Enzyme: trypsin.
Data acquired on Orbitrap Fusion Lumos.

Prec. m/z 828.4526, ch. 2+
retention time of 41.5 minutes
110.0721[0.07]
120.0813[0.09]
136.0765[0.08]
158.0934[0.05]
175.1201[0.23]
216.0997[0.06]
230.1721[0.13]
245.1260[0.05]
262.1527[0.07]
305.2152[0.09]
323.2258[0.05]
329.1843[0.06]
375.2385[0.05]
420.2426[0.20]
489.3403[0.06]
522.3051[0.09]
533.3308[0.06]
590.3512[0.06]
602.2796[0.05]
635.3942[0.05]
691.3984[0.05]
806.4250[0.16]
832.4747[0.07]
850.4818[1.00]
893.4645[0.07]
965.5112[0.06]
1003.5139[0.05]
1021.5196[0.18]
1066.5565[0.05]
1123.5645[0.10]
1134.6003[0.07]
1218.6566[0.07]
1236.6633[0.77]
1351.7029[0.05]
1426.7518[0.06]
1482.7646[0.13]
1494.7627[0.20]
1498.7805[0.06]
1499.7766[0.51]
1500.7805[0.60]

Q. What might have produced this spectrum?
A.
1. [TMTpro]-DLGTDSQIFISR 0.99

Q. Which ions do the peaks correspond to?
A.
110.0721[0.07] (n/a)
120.0813[0.09] (immonium F)
136.0765[0.08] (n/a)
158.0934[0.05] (y1-NH3)
175.1201[0.23] (y1)
216.0997[0.06] (int. SQ)
230.1721[0.13] (n/a)
245.1260[0.05] (y2-NH3)
262.1527[0.07] (y2)
305.2152[0.09] (whole tag)
323.2258[0.05] (n/a)
329.1843[0.06] (int. SQI)
375.2385[0.05] (y3)
420.2426[0.20] (b1)
489.3403[0.06] (n/a)
522.3051[0.09] (y4)
533.3308[0.06] (b2)
590.3512[0.06] (b3)
602.2796[0.05] (n/a)
635.3942[0.05] (y5)
691.3984[0.05] (b4)
806.4250[0.16] (b5)
832.4747[0.07] (y7-H2O)
850.4818[1.00] (y7)
893.4645[0.07] (b6)
965.5112[0.06] (y8)
1003.5139[0.05] (b7-H2O)
1021.5196[0.18] (b7)
1066.5565[0.05] (y9)
1123.5645[0.10] (n/a)
1134.6003[0.07] (b8)
1218.6566[0.07] (y11-H2O)
1236.6633[0.77] (y11)
1351.7029[0.05] (n/a)
1426.7518[0.06] (n/a)
1482.7646[0.13] (n/a)
1494.7627[0.20] (n/a)
1498.7805[0.06] (n/a)
1499.7766[0.51] (n/a)
1500.7805[0.60] (n/a)

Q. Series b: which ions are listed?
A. b1, b2, b3, b4, b5, b6, b7 and b8.

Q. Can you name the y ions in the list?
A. y1, y2, y3, y4, y5, y7, y8, y9 and y11.